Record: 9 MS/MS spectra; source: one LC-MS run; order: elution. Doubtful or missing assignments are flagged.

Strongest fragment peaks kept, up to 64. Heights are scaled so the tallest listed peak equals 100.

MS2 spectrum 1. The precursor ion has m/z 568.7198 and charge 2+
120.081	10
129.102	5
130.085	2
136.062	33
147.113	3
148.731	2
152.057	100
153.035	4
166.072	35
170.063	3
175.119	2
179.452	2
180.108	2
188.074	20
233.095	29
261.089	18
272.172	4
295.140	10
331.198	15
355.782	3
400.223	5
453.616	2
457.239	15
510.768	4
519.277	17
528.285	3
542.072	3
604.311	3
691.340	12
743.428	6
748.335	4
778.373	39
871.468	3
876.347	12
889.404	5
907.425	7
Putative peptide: MESSFGS(+79.97)PSK 98%
Elemental formula: C44H70N11O20PS | Share of listed intensity explained: 39% | Protein's organism: Homo sapiens
Explained peaks:
immonium F	120.081
y1-H2O	129.102
y1-NH3	130.085
y1	147.113
a2	233.095
b2	261.089
y3	331.198
y4-H3PO4	400.223
y5-H3PO4	457.239
y6-H3PO4	604.311
y7-H3PO4	691.340
y8-H3PO4	778.373
y8	876.347
y9-H3PO4	907.425

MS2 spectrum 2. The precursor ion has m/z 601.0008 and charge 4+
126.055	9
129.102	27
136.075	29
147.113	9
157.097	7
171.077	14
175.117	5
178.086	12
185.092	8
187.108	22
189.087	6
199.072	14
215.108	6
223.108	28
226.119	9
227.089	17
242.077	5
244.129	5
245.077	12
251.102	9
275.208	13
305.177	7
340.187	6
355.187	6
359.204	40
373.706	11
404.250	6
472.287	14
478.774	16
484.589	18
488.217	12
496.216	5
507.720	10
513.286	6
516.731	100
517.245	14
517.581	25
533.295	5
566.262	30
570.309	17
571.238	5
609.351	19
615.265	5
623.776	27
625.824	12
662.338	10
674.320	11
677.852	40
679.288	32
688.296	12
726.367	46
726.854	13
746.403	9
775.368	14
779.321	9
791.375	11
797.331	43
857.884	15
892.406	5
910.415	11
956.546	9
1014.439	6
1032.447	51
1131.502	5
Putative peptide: ESEDKPEIEDVGS(+79.97)DEEEEKK 99%
Elemental formula: C94H150N23O48P | Share of listed intensity explained: 40% | Protein's organism: Homo sapiens
Explained peaks:
y1-H2O	129.102
y1	147.113
a2	189.087
b2-H2O	199.072
y2	275.208
int. PEI	340.187
y3	404.250
y8-H3PO4²⁺	488.217
y9-H3PO4²⁺	516.731
y4	533.295
y10-H3PO4²⁺	566.262
b5-H2O	571.238
y11-H3PO4²⁺	623.776
y5	662.338
y12-H3PO4²⁺	688.296
y6	791.375
b7-H2O	797.331
y15-H3PO4²⁺	857.884
b8-H2O	910.415
y9-H3PO4	1032.447

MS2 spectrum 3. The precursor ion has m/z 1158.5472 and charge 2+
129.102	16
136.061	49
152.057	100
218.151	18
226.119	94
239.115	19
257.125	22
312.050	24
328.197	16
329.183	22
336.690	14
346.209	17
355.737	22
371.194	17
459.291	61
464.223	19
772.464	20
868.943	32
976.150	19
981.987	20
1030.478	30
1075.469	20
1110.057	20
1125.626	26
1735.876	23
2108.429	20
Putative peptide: QQPQPSQTES(+79.97)PQEAQIIQAK 75% / QQPQPSQT(+79.97)ESPQEAQIIQAK 10% / QQPQPS(+79.97)QTESPQEAQIIQAK 5%
The doubt is over which residue is modified.
Protein's organism: Homo sapiens
Explained peaks (top candidate):
y1-H2O	129.102
y2	218.151
b2-H2O	239.115
b2	257.125
y3-H2O	328.197
y3-NH3	329.183
y3	346.209
y4	459.291
b4-H2O	464.223
y16-H3PO4²⁺	868.943
y18²⁺	1030.478
y10	1125.626

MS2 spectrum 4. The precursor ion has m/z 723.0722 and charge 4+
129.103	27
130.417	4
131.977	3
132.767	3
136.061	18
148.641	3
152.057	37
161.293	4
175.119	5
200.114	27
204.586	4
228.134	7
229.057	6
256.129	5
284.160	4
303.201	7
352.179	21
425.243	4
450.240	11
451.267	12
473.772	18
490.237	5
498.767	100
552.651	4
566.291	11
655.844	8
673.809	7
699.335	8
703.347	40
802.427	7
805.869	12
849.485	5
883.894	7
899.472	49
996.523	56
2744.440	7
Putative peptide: APSPT(+79.97)GFQLEDIS(+79.97)TSQRFM(+15.99)LGFAGR 10% / APSPT(+79.97)GFQLEDISTS(+79.97)QRFM(+15.99)LGFAGR 10% / APSPTGFQLEDIS(+79.97)TS(+79.97)QRFM(+15.99)LGFAGR 10% / APSPTGFQLEDIS(+79.97)T(+79.97)SQRFM(+15.99)LGFAGR 5% / none of these 65%
The doubt is over which residue is modified.
Explained peaks (top candidate):
y1	175.119
a3	228.134
b3	256.129
y4	450.240
y5-NH3	490.237

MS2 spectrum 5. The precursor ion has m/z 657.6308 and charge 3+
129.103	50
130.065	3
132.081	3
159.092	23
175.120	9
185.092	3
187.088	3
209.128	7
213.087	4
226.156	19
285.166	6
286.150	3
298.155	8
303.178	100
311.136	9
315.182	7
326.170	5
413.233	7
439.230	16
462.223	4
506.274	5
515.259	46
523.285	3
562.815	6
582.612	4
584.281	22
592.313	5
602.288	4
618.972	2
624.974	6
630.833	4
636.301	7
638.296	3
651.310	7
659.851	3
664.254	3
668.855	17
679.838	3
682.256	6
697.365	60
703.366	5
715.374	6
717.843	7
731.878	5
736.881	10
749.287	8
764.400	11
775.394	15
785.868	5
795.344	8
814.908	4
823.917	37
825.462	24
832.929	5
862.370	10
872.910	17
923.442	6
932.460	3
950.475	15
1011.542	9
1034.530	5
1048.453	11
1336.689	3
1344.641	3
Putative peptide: KPSGS(+79.97)PDLWKLS(+79.97)PDQR 75% / KPS(+79.97)GSPDLWKLS(+79.97)PDQR 25%
The doubt is over which residue is modified.
Protein's organism: Homo sapiens
Explained peaks (top candidate):
immonium W	159.092
y1	175.120
int. PS	185.092
b2-NH3	209.128
int. PD	213.087
b2	226.156
y2-H2O	285.166
y2-NH3	286.150
y2	303.178
int. WK	315.182
int. PDL	326.170
y7-H3PO4²⁺	413.233
b5-H3PO4	439.230
y7²⁺	462.223
y8-H3PO4²⁺	506.274
y4	515.259
y9-H3PO4²⁺	562.815
y5-H3PO4	584.281
precursor-H3PO4³⁺	624.974
b7-H3PO4	651.310
y5-H2O	664.254
y11-H3PO4²⁺	668.855
b12-H3PO4²⁺	679.838
y5	682.256
y6-H3PO4	697.365
y11²⁺	717.843
b7	749.287
b8-H3PO4	764.400
b14-H3PO4²⁺	785.868
y6	795.344
y7-H3PO4	825.462
b8	862.370
y15-H3PO4²⁺	872.910
y7	923.442
b9-H3PO4	950.475
y8-H3PO4	1011.542
b9	1048.453

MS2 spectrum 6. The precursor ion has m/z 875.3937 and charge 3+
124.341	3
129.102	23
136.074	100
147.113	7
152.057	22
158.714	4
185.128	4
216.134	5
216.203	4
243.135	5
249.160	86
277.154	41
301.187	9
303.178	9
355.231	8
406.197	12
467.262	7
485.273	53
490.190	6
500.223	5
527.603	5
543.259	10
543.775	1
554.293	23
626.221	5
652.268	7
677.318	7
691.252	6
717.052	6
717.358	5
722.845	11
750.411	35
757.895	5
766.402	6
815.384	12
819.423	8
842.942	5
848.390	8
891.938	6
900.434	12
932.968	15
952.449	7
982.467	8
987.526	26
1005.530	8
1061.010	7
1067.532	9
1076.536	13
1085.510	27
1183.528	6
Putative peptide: YLEASYGLGQGSSKPAS(+79.97)PVS(+79.97)PSGPK 70% / YLEASYGLGQGSS(+79.97)KPASPVS(+79.97)PSGPK 15% / none of these 15%
The doubt is over which residue is modified.
Protein's organism: Homo sapiens
Explained peaks (top candidate):
y1-H2O	129.102
immonium Y	136.074
y1	147.113
int. SK	216.134
int. LE	243.135
a2	249.160
b2	277.154
y3	301.187
b3	406.197
y5-H2O	467.262
y5	485.273
y11-H3PO4²⁺	543.259
y6-H3PO4	554.293
y6	652.268
y15-H3PO4²⁺	722.845
y8-H3PO4	750.411
y17-H3PO4²⁺	815.384
y8	848.390
y19-H3PO4²⁺	900.434
y22-H3PO4²⁺	1061.010
y11-H3PO4	1085.510

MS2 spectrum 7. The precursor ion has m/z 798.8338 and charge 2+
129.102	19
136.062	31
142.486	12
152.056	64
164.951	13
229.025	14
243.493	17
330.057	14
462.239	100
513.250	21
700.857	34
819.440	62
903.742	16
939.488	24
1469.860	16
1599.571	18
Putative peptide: MS(+79.97)PSKS(+79.97)PFLPSMK 55% / MSPS(+79.97)KS(+79.97)PFLPSMK 30% / MS(+79.97)PS(+79.97)KSPFLPSMK 5%
The doubt is over which residue is modified.
Protein's organism: Homo sapiens
Explained peaks (top candidate):
y1-H2O	129.102
y4	462.239
b5-H3PO4	513.250
y7	819.440

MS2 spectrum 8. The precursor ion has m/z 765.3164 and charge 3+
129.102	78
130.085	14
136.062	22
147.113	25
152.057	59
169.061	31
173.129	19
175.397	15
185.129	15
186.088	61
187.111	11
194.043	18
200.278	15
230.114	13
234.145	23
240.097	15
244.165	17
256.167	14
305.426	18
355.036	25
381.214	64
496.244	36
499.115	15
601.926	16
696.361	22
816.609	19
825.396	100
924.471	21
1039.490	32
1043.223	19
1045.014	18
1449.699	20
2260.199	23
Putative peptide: GQES(+79.97)SSDQEQVDVESIDFSK 35% / GQESS(+79.97)SDQEQVDVESIDFSK 30% / GQESSS(+79.97)DQEQVDVESIDFSK 25%
The doubt is over which residue is modified.
Protein's organism: Homo sapiens
Explained peaks (top candidate):
y1-H2O	129.102
y1-NH3	130.085
y1	147.113
b2-NH3	169.061
b2	186.088
y2	234.145
y3	381.214
y4	496.244
y6	696.361
y7	825.396
y8	924.471
y9	1039.490

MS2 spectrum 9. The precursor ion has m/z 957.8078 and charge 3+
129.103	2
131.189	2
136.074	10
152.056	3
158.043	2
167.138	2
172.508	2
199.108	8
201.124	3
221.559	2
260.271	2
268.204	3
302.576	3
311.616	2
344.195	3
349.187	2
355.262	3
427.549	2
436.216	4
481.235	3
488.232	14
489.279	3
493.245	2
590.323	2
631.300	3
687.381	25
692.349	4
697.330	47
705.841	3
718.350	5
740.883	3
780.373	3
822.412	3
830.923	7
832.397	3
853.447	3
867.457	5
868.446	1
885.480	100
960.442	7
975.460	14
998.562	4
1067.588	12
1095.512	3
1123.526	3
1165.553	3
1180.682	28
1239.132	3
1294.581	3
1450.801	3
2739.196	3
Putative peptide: VTPPPGSGPQNQYGNVLS(+79.97)LPTPTSGLGR 90%
Elemental formula: C122H196N35O43P | Share of listed intensity explained: 57% | Protein's organism: Homo sapiens
Explained peaks:
immonium Y	136.074
int. TP	199.108
b2	201.124
y7²⁺	344.195
int. PPPG	349.187
int. PPPGS	436.216
y5	489.279
int. VLS(+79.97)L	493.245
y6	590.323
y7	687.381
y9-H2O	867.457
y9-NH3	868.446
y9	885.480
y10	998.562
y11-H3PO4	1067.588
y11	1165.553
y12-H3PO4	1180.682
y15-H3PO4	1450.801

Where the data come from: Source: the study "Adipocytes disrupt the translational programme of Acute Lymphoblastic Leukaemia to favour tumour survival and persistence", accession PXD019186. Sampled organism(s): Homo sapiens. Sample conditions: strain: Nalm-6; material: leukaemia cells isolated from co-culture; health: acute lymphoblastic leukaemia; medium: RPMI 1640 with 10% FBS; extract: phosphopeptides (TiO2 enrichment). Peptides were produced with trypsin as the protease. Instrument for these spectra: Q Exactive.